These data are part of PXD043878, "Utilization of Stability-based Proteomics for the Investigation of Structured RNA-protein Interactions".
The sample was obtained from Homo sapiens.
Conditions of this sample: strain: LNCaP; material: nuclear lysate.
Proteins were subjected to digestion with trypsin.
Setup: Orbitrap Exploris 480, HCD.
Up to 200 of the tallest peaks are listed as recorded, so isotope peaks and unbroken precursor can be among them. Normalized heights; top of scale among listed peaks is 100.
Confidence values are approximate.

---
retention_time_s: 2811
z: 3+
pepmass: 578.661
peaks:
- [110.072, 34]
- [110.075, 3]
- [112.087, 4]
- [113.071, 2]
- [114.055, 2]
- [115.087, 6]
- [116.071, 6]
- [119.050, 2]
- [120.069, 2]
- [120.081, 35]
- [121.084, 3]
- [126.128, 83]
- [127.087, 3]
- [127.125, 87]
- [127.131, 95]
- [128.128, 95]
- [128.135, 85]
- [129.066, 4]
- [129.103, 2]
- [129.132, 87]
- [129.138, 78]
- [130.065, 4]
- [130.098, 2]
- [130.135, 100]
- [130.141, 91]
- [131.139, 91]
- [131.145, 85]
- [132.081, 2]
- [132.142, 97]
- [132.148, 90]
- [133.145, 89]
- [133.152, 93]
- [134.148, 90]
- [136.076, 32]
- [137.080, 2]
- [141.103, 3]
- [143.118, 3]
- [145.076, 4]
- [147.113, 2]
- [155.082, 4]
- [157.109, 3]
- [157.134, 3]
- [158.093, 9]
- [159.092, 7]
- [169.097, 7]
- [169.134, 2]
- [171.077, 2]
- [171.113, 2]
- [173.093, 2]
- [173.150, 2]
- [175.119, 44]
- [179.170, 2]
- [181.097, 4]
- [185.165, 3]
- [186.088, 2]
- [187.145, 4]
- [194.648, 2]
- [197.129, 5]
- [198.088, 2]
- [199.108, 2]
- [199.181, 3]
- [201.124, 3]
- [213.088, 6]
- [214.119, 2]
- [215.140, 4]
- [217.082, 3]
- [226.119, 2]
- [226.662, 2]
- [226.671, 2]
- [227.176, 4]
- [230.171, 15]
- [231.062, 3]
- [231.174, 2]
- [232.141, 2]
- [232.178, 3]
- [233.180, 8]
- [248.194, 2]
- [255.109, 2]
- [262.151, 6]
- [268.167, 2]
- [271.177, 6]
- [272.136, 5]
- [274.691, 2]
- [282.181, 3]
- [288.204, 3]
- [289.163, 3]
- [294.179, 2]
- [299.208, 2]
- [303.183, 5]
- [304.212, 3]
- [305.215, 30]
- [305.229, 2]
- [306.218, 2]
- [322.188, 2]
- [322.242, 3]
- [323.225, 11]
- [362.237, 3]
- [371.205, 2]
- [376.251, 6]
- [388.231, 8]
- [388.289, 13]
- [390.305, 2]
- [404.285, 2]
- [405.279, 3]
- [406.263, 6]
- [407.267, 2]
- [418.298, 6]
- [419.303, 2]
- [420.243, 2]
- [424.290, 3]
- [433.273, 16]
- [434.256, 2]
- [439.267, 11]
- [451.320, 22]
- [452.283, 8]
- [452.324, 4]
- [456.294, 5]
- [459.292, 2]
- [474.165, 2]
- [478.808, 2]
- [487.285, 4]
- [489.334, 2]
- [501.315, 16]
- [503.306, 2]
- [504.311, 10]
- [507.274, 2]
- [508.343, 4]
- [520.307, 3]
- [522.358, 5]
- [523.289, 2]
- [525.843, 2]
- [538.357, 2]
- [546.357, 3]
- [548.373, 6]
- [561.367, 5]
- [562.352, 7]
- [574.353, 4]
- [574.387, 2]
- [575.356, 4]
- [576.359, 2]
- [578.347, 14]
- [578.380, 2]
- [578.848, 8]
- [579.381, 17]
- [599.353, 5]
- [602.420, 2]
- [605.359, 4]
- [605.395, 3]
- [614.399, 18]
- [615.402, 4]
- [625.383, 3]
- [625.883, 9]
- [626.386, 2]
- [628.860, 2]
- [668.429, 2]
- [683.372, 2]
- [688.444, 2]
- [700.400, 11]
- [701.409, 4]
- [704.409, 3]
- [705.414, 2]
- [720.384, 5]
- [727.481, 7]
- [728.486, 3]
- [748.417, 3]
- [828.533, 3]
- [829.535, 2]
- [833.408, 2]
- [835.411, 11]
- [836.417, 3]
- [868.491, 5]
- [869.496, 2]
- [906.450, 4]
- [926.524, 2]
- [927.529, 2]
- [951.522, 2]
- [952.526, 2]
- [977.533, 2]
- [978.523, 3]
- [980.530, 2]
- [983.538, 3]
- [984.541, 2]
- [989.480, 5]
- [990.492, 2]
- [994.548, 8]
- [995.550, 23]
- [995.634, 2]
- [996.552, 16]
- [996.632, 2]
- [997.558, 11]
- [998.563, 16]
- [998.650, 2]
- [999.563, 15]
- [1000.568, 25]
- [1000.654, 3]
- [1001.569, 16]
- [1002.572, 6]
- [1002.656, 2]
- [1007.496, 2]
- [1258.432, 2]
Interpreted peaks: 112.087 is imm(R-NH3) | 126.128 is reporter | 127.125 is reporter | 127.131 is reporter | 128.128 is reporter | 128.135 is reporter | 129.132 is reporter | 129.138 is reporter | 130.135 is reporter | 130.141 is reporter | 131.139 is reporter | 131.145 is reporter | 132.142 is reporter | 132.148 is reporter | 133.145 is reporter | 133.152 is reporter | 134.148 is reporter | 157.109 is y1-H2O | 158.093 is y1-NH3 | 175.119 is y1 | 272.136 is y2-NH3 | 289.163 is y2 | 305.215 is tag ion | 306.218 is tag ion isotope | 371.205 is y3-NH3 | 388.231 is y3 | 405.279 is a1 | 433.273 is b1 | 487.285 is b2-NH3 | 501.315 is y4 | 504.311 is b2 | 605.359 is b3 | 614.399 is y5 | 615.402 is y5 isotope | 720.384 is b4 | 727.481 is y6 | 728.486 is y6 isotope | 828.533 is y7 | 829.535 is y7 isotope | 835.411 is b5 | 836.417 is b5 isotope | 906.450 is b6 | 989.480 is b7-H2O | 990.492 is b7-H2O isotope | 1007.496 is b7
Rank 1: [TMTpro]-QATDDATLLIVNR
ID confidence: firm
Other contenders: none in contention
Theoretical neutral mass: 1732.9644 Da
Backbone bonds with an ion: 12 of 12
Source protein: E3 ubiquitin-protein ligase BRE1B (RNF40, O75150)
Measured neutral mass: 1732.961 Da
Order taken from the database: none